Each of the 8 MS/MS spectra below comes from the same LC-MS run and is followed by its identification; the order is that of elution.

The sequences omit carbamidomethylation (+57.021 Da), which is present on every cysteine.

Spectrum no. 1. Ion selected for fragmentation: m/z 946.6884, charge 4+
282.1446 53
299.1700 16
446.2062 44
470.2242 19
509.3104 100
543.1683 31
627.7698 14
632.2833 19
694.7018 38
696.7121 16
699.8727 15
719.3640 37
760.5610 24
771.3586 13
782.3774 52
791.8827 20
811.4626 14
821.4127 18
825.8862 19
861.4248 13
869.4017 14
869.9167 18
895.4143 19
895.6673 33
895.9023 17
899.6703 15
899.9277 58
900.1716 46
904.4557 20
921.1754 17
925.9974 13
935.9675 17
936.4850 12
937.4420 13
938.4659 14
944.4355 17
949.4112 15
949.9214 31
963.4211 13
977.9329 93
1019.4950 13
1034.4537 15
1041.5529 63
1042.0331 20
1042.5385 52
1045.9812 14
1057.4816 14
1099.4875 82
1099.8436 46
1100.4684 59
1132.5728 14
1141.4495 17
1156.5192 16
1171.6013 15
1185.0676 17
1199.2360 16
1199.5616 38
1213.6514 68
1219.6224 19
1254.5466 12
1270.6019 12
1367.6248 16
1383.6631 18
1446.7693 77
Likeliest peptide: STPTTPQGKPETTFLDQGCSSPVLIDCPHPNCNK (90%)
Bonds covered: 11 of 33; Protein's organism: Homo sapiens; Order not shown by the fragments: S1-T2, P3-L15, D16-Q17, P22-V23, D26-H29, P30-K34
Fragment matches:
282.1446 53 ?
299.1700 16 ?
446.2062 44 ?
470.2242 19 b5-18
509.3104 100 ?
543.1683 31 ?
627.7698 14 y10^2
632.2833 19 y5
694.7018 38 ?
696.7121 16 ?
699.8727 15 ?
719.3640 37 ?
760.5610 24 ?
771.3586 13 ?
782.3774 52 y13^2
791.8827 20 ?
811.4626 14 ?
821.4127 18 ?
825.8862 19 y14^2
861.4248 13 ?
869.4017 14 y15^2
869.9167 18 ?
895.4143 19 ?
895.6673 33 ?
895.9023 17 ?
899.6703 15 y32^4
899.9277 58 y32^4 13C
900.1716 46 y32^4 13C2
904.4557 20 ?
921.1754 17 ?
925.9974 13 ?
935.9675 17 ?
936.4850 12 ?
937.4420 13 ?
938.4659 14 ?
944.4355 17 ?
949.4112 15 y16^2
949.9214 31 y16^2 13C
963.4211 13 ?
977.9329 93 y17^2
1019.4950 13 ?
1034.4537 15 ?
1041.5529 63 ?
1042.0331 20 ?
1042.5385 52 ?
1045.9812 14 ?
1057.4816 14 ?
1099.4875 82 y19^2
1099.8436 46 ?
1100.4684 59 ?
1132.5728 14 ?
1141.4495 17 y9
1156.5192 16 ?
1171.6013 15 ?
1185.0676 17 ?
1199.2360 16 y32^3
1199.5616 38 y32^3 13C
1213.6514 68 ?
1219.6224 19 ?
1254.5466 12 y10
1270.6019 12 ?
1367.6248 16 y11
1383.6631 18 ?
1446.7693 77 ?

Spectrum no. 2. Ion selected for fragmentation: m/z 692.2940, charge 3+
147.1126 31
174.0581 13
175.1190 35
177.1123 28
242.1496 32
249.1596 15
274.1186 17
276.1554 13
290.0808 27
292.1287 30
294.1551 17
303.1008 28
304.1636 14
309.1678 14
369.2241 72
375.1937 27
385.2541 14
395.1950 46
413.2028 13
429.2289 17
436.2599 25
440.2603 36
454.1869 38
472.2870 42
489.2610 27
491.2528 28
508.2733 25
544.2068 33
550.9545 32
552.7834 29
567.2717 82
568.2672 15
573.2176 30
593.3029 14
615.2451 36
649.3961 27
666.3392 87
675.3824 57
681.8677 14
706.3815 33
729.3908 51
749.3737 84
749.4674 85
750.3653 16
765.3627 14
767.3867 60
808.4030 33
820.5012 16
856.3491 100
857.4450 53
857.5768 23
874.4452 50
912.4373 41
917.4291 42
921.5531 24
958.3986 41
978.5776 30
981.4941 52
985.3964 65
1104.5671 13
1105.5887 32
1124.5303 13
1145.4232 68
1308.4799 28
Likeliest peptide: [Carbamyl]-LHCIVTYCEYCQEEK (99%)
Bonds covered: 10 of 14; Protein's organism: Homo sapiens; Order not shown by the fragments: L1-H2, Y10-E13
Fragment matches:
147.1126 31 y1
174.0581 13 ?
175.1190 35 ?
177.1123 28 ?
242.1496 32 ?
249.1596 15 ?
274.1186 17 ?
276.1554 13 y2
290.0808 27 ?
292.1287 30 ?
294.1551 17 b2
303.1008 28 ?
304.1636 14 ?
309.1678 14 ?
369.2241 72 ?
375.1937 27 b6-18^2
385.2541 14 ?
395.1950 46 ?
413.2028 13 ?
429.2289 17 ?
436.2599 25 ?
440.2603 36 ?
454.1869 38 b3
472.2870 42 ?
489.2610 27 ?
491.2528 28 ?
508.2733 25 ?
544.2068 33 ?
550.9545 32 ?
552.7834 29 ?
567.2717 82 b4
568.2672 15 ?
573.2176 30 y8^2
593.3029 14 ?
615.2451 36 ?
649.3961 27 ?
666.3392 87 b5
675.3824 57 ?
681.8677 14 ?
706.3815 33 ?
729.3908 51 ?
749.3737 84 b6-18
749.4674 85 ?
750.3653 16 ?
765.3627 14 ?
767.3867 60 b6
808.4030 33 ?
820.5012 16 ?
856.3491 100 y6
857.4450 53 ?
857.5768 23 ?
874.4452 50 ?
912.4373 41 b7-18
917.4291 42 ?
921.5531 24 ?
958.3986 41 ?
978.5776 30 ?
981.4941 52 ?
985.3964 65 y7
1104.5671 13 ?
1105.5887 32 ?
1124.5303 13 ?
1145.4232 68 y8
1308.4799 28 y9

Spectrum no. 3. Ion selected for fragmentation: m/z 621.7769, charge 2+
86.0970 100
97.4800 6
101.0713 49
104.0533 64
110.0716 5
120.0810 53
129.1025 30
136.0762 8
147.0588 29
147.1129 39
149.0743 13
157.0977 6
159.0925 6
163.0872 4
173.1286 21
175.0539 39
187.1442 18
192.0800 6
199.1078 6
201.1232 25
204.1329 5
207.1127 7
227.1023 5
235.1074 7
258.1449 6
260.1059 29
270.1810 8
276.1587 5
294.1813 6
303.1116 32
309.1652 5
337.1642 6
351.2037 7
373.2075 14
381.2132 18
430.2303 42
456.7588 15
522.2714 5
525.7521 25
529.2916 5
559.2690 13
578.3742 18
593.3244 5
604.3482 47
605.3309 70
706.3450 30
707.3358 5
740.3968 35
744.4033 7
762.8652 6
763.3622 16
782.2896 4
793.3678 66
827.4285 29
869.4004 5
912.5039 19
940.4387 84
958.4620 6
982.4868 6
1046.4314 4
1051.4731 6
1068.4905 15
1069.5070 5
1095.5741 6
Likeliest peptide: [Carbamyl]-MQFSFEGPEK (99%)
Bonds covered: 9 of 9; Protein's organism: Homo sapiens; Order not shown by the fragments: none
Fragment matches:
86.0970 100 ?
97.4800 6 ?
101.0713 49 imm. Q
104.0533 64 imm. M
110.0716 5 ?
120.0810 53 imm. F
129.1025 30 y1-18
136.0762 8 ?
147.0588 29 a1
147.1129 39 y1
149.0743 13 ?
157.0977 6 ?
159.0925 6 ?
163.0872 4 ?
173.1286 21 ?
175.0539 39 b1
187.1442 18 ?
192.0800 6 ?
199.1078 6 internal-PE-28
201.1232 25 ?
204.1329 5 ?
207.1127 7 internal-FS-28
227.1023 5 internal-PE
235.1074 7 internal-FS
258.1449 6 y2-18
260.1059 29 ?
270.1810 8 ?
276.1587 5 y2
294.1813 6 ?
303.1116 32 b2
309.1652 5 ?
337.1642 6 ?
351.2037 7 ?
373.2075 14 y3
381.2132 18 ?
430.2303 42 y4
456.7588 15 ?
522.2714 5 ?
525.7521 25 y9-18^2
529.2916 5 ?
559.2690 13 y5
578.3742 18 ?
593.3244 5 ?
604.3482 47 ?
605.3309 70 ?
706.3450 30 y6
707.3358 5 ?
740.3968 35 ?
744.4033 7 ?
762.8652 6 ?
763.3622 16 ?
782.2896 4 ?
793.3678 66 y7
827.4285 29 ?
869.4004 5 ?
912.5039 19 ?
940.4387 84 y8
958.4620 6 ?
982.4868 6 ?
1046.4314 4 ?
1051.4731 6 y9-17
1068.4905 15 y9
1069.5070 5 ?
1095.5741 6 ?

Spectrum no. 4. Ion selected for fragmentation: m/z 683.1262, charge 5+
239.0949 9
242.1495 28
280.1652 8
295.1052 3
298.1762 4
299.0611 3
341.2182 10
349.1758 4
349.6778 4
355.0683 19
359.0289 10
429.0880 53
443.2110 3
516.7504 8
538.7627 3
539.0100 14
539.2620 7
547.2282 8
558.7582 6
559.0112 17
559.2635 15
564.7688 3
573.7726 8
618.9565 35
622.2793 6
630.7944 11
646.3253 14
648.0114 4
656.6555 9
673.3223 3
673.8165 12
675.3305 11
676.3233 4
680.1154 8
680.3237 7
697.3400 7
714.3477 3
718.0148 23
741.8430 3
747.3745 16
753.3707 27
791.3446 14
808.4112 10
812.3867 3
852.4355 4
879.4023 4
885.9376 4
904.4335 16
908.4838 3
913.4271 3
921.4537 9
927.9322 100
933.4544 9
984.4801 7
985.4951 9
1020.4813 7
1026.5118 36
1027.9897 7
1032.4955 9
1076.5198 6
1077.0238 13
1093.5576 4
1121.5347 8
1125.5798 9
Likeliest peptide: DAM[Oxidation]GRPFIQNNPSIPAGFHDLGFTDFSCRK (99%)
Bonds covered: 15 of 29; Protein's organism: Homo sapiens; Order not shown by the fragments: D1-R5, P6-F7, A16-F18, D20-L21, G22-F23, T24-D25, F26-K30
Fragment matches:
239.0949 9 ?
242.1495 28 internal-IQ
280.1652 8 internal-PSI-18
295.1052 3 ?
298.1762 4 internal-PSI
299.0611 3 ?
341.2182 10 ?
349.1758 4 y5^2
349.6778 4 ?
355.0683 19 ?
359.0289 10 ?
429.0880 53 ?
443.2110 3 ?
516.7504 8 b9^2
538.7627 3 ?
539.0100 14 ?
539.2620 7 ?
547.2282 8 b5
558.7582 6 ?
559.0112 17 ?
559.2635 15 y9^2
564.7688 3 b10-18^2
573.7726 8 b10^2
618.9565 35 y16^3
622.2793 6 b11-17^2
630.7944 11 b11^2
646.3253 14 ?
648.0114 4 ?
656.6555 9 y17^3
673.3223 3 y11^2
673.8165 12 ?
675.3305 11 ?
676.3233 4 ?
680.1154 8 ?
680.3237 7 y5-17
697.3400 7 y5
714.3477 3 ?
718.0148 23 y19^3
741.8430 3 y12^2
747.3745 16 ?
753.3707 27 ?
791.3446 14 b7
808.4112 10 ?
812.3867 3 ?
852.4355 4 ?
879.4023 4 y15^2
885.9376 4 ?
904.4335 16 b8
908.4838 3 ?
913.4271 3 y7
921.4537 9 ?
927.9322 100 y16^2
933.4544 9 ?
984.4801 7 y17^2
985.4951 9 ?
1020.4813 7 ?
1026.5118 36 ?
1027.9897 7 y18^2
1032.4955 9 b9
1076.5198 6 y19^2
1077.0238 13 y19^2 13C
1093.5576 4 ?
1121.5347 8 ?
1125.5798 9 ?

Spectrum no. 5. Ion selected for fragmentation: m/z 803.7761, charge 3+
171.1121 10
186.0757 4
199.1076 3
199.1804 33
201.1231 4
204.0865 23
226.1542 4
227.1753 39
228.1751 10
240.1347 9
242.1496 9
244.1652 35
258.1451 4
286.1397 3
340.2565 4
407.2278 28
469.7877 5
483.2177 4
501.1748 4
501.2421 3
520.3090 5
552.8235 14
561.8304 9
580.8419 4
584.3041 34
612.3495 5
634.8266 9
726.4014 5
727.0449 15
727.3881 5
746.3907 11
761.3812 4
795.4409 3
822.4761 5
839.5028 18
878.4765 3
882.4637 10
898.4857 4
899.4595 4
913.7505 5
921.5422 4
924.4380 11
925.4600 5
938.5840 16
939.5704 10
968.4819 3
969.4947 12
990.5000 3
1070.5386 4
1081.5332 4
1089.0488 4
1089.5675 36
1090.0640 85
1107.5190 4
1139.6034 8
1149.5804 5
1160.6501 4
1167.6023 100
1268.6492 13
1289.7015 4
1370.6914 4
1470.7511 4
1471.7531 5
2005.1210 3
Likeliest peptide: LIIQSNGLVTTTPTSSQFLYPK as its M+1 isotope (90%)
Bonds covered: 14 of 21; Protein's organism: Homo sapiens; Order not shown by the fragments: Q4-G7, Q17-F18, P21-K22
Fragment matches:
171.1121 10 internal-GL
186.0757 4 ?
199.1076 3 internal-TP
199.1804 33 a2
201.1231 4 internal-VT
204.0865 23 ?
226.1542 4 y2-18
227.1753 39 b2
228.1751 10 ?
240.1347 9 ?
242.1496 9 internal-IQ
244.1652 35 y2
258.1451 4 ?
286.1397 3 internal-PTS
340.2565 4 b3
407.2278 28 y3
469.7877 5 ?
483.2177 4 ?
501.1748 4 ?
501.2421 3 ?
520.3090 5 y4
552.8235 14 ?
561.8304 9 ?
580.8419 4 ?
584.3041 34 y10^2
612.3495 5 ?
634.8266 9 y11^2
726.4014 5 b7
727.0449 15 ?
727.3881 5 ?
746.3907 11 ?
761.3812 4 ?
795.4409 3 y6
822.4761 5 b8-17
839.5028 18 b8
878.4765 3 ?
882.4637 10 y7
898.4857 4 ?
899.4595 4 ?
913.7505 5 ?
921.5422 4 b9-17
924.4380 11 ?
925.4600 5 ?
938.5840 16 b9
939.5704 10 ?
968.4819 3 ?
969.4947 12 y8
990.5000 3 ?
1070.5386 4 y9
1081.5332 4 ?
1089.0488 4 ?
1089.5675 36 ?
1090.0640 85 ?
1107.5190 4 ?
1139.6034 8 y21-17^2
1149.5804 5 y10-18
1160.6501 4 ?
1167.6023 100 y10
1268.6492 13 y11
1289.7015 4 ?
1370.6914 4 ?
1470.7511 4 y13
1471.7531 5 y13 13C
2005.1210 3 ?

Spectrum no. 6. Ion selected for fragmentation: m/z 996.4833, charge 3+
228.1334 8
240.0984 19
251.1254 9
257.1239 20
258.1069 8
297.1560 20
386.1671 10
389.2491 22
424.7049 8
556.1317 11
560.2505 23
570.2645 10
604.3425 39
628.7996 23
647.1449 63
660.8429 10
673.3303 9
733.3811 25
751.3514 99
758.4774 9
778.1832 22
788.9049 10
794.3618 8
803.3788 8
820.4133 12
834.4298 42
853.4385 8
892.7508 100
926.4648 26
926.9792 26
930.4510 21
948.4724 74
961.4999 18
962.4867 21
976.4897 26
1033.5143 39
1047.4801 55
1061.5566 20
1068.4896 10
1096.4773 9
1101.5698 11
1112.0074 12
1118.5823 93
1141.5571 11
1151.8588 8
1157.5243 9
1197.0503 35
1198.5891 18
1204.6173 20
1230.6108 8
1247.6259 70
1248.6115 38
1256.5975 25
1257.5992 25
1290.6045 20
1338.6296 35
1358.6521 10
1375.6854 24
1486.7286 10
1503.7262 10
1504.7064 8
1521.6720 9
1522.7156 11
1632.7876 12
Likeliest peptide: INNAM[Oxidation]IFSSYVVEQQEGLNTESQTLR (99%)
Bonds covered: 17 of 25; Protein's organism: Homo sapiens; Order not shown by the fragments: I1-N2, N3-M5, S8-Y10, S22-Q23, T24-R26
Fragment matches:
228.1334 8 b2
240.0984 19 internal-EQ-18
251.1254 9 ?
257.1239 20 internal-QQ
258.1069 8 internal-EQ
297.1560 20 ?
386.1671 10 internal-EQQ
389.2491 22 y3
424.7049 8 ?
556.1317 11 ?
560.2505 23 b5
570.2645 10 ?
604.3425 39 y5
628.7996 23 ?
647.1449 63 ?
660.8429 10 ?
673.3303 9 b6
733.3811 25 y6
751.3514 99 ?
758.4774 9 ?
778.1832 22 ?
788.9049 10 ?
794.3618 8 ?
803.3788 8 b7-17
820.4133 12 b7
834.4298 42 y7
853.4385 8 ?
892.7508 100 ?
926.4648 26 ?
926.9792 26 ?
930.4510 21 y8-18
948.4724 74 y8
961.4999 18 ?
962.4867 21 ?
976.4897 26 ?
1033.5143 39 ?
1047.4801 55 ?
1061.5566 20 y9
1068.4896 10 ?
1096.4773 9 ?
1101.5698 11 y10-17
1112.0074 12 ?
1118.5823 93 y10
1141.5571 11 ?
1151.8588 8 ?
1157.5243 9 b10
1197.0503 35 ?
1198.5891 18 ?
1204.6173 20 ?
1230.6108 8 y11-17
1247.6259 70 y11
1248.6115 38 ?
1256.5975 25 b11
1257.5992 25 b11 13C
1290.6045 20 ?
1338.6296 35 b12-17
1358.6521 10 y12-17
1375.6854 24 y12
1486.7286 10 y13-17
1503.7262 10 y13
1504.7064 8 ?
1521.6720 9 ?
1522.7156 11 ?
1632.7876 12 y14

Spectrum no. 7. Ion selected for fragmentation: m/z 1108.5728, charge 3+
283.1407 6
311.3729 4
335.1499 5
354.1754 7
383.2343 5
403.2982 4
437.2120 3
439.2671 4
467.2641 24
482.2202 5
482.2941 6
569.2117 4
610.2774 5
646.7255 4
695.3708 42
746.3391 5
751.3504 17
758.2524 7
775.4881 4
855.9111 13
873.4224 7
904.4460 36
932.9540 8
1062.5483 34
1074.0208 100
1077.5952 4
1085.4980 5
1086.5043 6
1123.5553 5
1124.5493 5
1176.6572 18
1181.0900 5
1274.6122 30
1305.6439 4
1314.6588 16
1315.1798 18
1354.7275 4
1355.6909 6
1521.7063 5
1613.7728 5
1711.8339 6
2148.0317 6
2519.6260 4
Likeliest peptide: VEPGQAIPLTAVPGQGPPPGGQPDPELLQFCR as its M+1 isotope (90%)
Bonds covered: 12 of 31; Protein's organism: Homo sapiens; Order not shown by the fragments: V1-I7, P8-A11, P13-Q15, P19-Q22, P23-D24, P25-L28, C31-R32
Fragment matches:
283.1407 6 internal-PGQ
311.3729 4 ?
335.1499 5 y2
354.1754 7 internal-PGQA
383.2343 5 ?
403.2982 4 ?
437.2120 3 internal-PGQGP
439.2671 4 ?
467.2641 24 internal-PGQAI
482.2202 5 y3
482.2941 6 internal-PLTAV
569.2117 4 ?
610.2774 5 y4
646.7255 4 ?
695.3708 42 b7
746.3391 5 ?
751.3504 17 ?
758.2524 7 ?
775.4881 4 ?
855.9111 13 y15^2
873.4224 7 ?
904.4460 36 y16^2
932.9540 8 y17^2
1062.5483 34 y8
1074.0208 100 y20^2
1077.5952 4 b11
1085.4980 5 ?
1086.5043 6 ?
1123.5553 5 y21^2
1124.5493 5 ?
1176.6572 18 b12
1181.0900 5 ?
1274.6122 30 y10
1305.6439 4 y25-18^2
1314.6588 16 y25^2
1315.1798 18 ?
1354.7275 4 ?
1355.6909 6 ?
1521.7063 5 ?
1613.7728 5 y14
1711.8339 6 ?
2148.0317 6 ?
2519.6260 4 ?

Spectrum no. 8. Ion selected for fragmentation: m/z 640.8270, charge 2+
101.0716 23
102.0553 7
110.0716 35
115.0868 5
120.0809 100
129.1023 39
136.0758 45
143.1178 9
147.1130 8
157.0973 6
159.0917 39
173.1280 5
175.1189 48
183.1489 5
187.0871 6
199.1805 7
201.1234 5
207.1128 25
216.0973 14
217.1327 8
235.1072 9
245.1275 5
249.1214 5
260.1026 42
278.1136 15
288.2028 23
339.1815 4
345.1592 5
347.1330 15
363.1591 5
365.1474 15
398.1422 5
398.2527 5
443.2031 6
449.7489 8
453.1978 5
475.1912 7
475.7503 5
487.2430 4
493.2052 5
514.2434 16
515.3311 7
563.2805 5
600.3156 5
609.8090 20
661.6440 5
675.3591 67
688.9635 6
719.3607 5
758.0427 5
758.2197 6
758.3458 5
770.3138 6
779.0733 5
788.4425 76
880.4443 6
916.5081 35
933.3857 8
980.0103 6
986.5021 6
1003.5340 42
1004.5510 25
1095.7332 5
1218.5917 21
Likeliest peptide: [Carbamyl]-SFSQLCNLIR (99%)
Bonds covered: 7 of 9; Protein's organism: Homo sapiens; Order not shown by the fragments: S1-F2, N7-L8
Fragment matches:
101.0716 23 imm. Q
102.0553 7 ?
110.0716 35 ?
115.0868 5 ?
120.0809 100 imm. F
129.1023 39 ?
136.0758 45 ?
143.1178 9 ?
147.1130 8 ?
157.0973 6 ?
159.0917 39 ?
173.1280 5 ?
175.1189 48 y1
183.1489 5 ?
187.0871 6 ?
199.1805 7 ?
201.1234 5 ?
207.1128 25 internal-FS-28
216.0973 14 internal-SQ
217.1327 8 ?
235.1072 9 internal-FS
245.1275 5 ?
249.1214 5 ?
260.1026 42 b2-18
278.1136 15 b2
288.2028 23 y2
339.1815 4 ?
345.1592 5 ?
347.1330 15 b3-18
363.1591 5 ?
365.1474 15 b3
398.1422 5 ?
398.2527 5 ?
443.2031 6 ?
449.7489 8 ?
453.1978 5 ?
475.1912 7 b4-18
475.7503 5 ?
487.2430 4 ?
493.2052 5 b4
514.2434 16 ?
515.3311 7 y4
563.2805 5 ?
600.3156 5 ?
609.8090 20 ?
661.6440 5 ?
675.3591 67 y5
688.9635 6 ?
719.3607 5 ?
758.0427 5 ?
758.2197 6 ?
758.3458 5 ?
770.3138 6 ?
779.0733 5 ?
788.4425 76 y6
880.4443 6 ?
916.5081 35 y7
933.3857 8 ?
980.0103 6 ?
986.5021 6 y8-17
1003.5340 42 y8
1004.5510 25 ?
1095.7332 5 ?
1218.5917 21 ?

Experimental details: organism=Homo sapiens. Experimental condition: strain: U2OS; treatment: hydroxyurea; time: 2 h; extract: His10-SUMO-2 conjugate purification (denaturing). The proteins underwent trypsin digestion. Precursor fragmentation: HCD.